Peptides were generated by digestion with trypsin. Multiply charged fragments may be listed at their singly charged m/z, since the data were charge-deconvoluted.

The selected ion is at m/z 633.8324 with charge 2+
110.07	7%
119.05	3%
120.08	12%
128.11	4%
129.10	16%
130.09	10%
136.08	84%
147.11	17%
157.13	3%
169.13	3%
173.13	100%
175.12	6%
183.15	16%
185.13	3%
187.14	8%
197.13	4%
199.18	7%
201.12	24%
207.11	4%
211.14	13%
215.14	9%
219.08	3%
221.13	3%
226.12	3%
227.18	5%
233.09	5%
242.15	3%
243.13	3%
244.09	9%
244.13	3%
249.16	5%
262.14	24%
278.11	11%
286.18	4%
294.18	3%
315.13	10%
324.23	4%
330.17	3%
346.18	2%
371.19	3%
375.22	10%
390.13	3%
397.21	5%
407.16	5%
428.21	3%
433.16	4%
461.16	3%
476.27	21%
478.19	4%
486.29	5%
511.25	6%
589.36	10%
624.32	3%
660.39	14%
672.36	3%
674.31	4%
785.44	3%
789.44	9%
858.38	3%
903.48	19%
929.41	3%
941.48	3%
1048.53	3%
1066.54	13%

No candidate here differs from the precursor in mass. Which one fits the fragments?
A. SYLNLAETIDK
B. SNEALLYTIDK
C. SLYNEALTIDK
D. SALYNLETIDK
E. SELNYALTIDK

The peptide is SLYNEALTIDK (C).

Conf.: confident
Fragment annotation: 173.13 is a_2, 136.08 is Imm-Y, 262.14 is y_2, 201.12 is b_2, 476.27 is y_4, 903.48 is y_8, 147.11 is y_1, 129.10 is y_1-H2O, 660.39 is y_6, 1066.54 is y_9, 278.11 is internal YN, 315.13 is internal NEA, 589.36 is y_5, 375.22 is y_3, 130.09 is y_1-NH3, 789.44 is y_7, 244.09 is internal NE, 215.14 is internal LT, 187.14 is internal LT-CO, 407.16 is internal YNE, 478.19 is internal YNEA, 197.13 is internal LT-H2O, 286.18 is y_5-H2O^2, 244.13 is y_2-H2O, 428.21 is internal NEAL, 1048.53 is y_9-H2O, 185.13 is internal AL, 157.13 is internal AL-CO, 330.17 is internal TID